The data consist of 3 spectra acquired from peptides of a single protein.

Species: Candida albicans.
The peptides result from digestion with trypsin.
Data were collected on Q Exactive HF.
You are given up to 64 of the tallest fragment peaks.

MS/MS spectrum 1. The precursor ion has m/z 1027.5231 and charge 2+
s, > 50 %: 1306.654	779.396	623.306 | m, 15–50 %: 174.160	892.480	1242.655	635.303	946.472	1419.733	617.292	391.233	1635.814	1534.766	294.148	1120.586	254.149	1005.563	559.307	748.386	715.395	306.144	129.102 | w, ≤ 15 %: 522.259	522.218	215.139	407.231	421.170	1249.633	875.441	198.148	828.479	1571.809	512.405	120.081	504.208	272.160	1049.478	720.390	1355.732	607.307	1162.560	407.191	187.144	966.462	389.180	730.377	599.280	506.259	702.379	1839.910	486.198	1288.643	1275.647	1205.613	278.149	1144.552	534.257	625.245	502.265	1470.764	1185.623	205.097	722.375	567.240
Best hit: ITGFTDIGEDILGVTDIM[Oxidation]K (prob. 99%)
Peak assignments:
y2+	294.148
y3+	407.231
y4+	522.259
y5+	623.306
y6+	722.375
y7+	779.396
y8+	892.480
y9+	1005.563
y10+	1120.586
y11+	1249.633
y12+	1306.654
y13+	1419.733
y14+	1534.766
y15+	1635.814
y17+	1839.910
b2+	215.139
b3+	272.160
b6+	635.303
b7+	748.386
b10+	1049.478
b11+	1162.560
b12+	1275.647
y1-H2O+	129.102
y5-CH4SO+	559.307
y7-CH4SO+	715.395
y8-CH4SO+	828.479
y12-CH4SO+	1242.655
y12-H2O+	1288.643
y13-CH4SO+	1355.732
y14-CH4SO+	1470.764
y15-CH4SO+	1571.809
b3-H2O+	254.149
b5-H2O+	502.265
b6-H2O+	617.292
b7-H2O+	730.377
b11-H2O+	1144.552
a2+	187.144
a6+	607.307
a7+	720.390
internal GF	205.097
internal TGF	306.144
internal TGFT	407.191
internal GFTD	421.170
immonium F	120.081

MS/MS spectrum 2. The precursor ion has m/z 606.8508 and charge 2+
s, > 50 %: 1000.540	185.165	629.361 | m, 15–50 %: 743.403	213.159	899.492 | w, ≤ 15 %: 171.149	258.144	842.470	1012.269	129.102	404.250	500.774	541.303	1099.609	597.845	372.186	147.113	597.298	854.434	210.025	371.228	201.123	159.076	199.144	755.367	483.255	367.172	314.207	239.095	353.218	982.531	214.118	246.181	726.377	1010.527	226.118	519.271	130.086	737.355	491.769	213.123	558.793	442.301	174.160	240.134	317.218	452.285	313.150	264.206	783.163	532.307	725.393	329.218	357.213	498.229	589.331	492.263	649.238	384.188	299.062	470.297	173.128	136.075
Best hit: IVTGVNPQSAVK (prob. 99%)
Peak assignments:
y1+	147.113
y2+	246.181
y3+	317.218
y4+	404.250
y5+	532.307
y6+	629.361
y7+	743.403
y8+	842.470
y9+	899.492
y10+	1000.540
y10++	500.774
y11+	1099.609
b2+	213.159
b3+	314.207
b4+	371.228
b5+	470.297
y1-H2O+	129.102
y1-NH3+	130.086
y7-H2O+	725.393
y7-NH3+	726.377
y10-H2O+	982.531
y10-H2O++	491.769
y10-NH3++	492.263
y11-H2O++	541.303
b4-H2O+	353.218
b5-H2O+	452.285
a2+	185.165
a5+	442.301
p-H2O++	597.845
internal TG	159.076
internal VT-CO	173.128
internal VT	201.123
internal VN	214.118
internal PQ	226.118
internal VTG-H2O	240.134
internal VTG	258.144
internal PQS	313.150
internal VTGV	357.213
internal TGVN	372.186
internal PQSA	384.188
internal PQSAV	483.255

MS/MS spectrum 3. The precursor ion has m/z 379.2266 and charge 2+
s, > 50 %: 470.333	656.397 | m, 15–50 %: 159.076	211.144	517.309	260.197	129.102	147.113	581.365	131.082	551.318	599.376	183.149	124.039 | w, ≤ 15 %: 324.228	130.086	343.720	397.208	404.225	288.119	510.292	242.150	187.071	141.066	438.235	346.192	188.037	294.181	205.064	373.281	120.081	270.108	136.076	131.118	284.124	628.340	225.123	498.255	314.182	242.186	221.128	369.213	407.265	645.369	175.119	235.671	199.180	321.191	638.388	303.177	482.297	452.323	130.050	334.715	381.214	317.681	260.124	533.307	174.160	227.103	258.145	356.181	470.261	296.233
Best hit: TGEPLIK (prob. 99%)
Peak assignments:
y1+	147.113
y2+	260.197
y3+	373.281
y4+	470.333
y4++	235.671
y5+	599.376
y6+	656.397
b2+	159.076
b3+	288.119
b5+	498.255
y1-H2O+	129.102
y1-NH3+	130.086
y2-H2O+	242.186
y4-H2O+	452.323
y5-H2O+	581.365
y6-H2O+	638.388
b2-H2O+	141.066
b3-H2O+	270.108
a2+	131.082
a3+	260.124
a5+	470.261
internal PL-CO	183.149
internal GE	187.071
internal PL	211.144
internal EP	227.103
internal GEP	284.124
internal PLI	324.228
internal GEPL	397.208

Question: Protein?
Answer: Glyoxalase 3 (GLX3, Q5AF03).

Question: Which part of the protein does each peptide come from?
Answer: TGEPLIK (150-156), ITGFTDIGEDILGVTDIMK (160-178), IVTGVNPQSAVK (213-224).

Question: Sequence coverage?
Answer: The coverage comes to 38 of 236 residues, or 16%.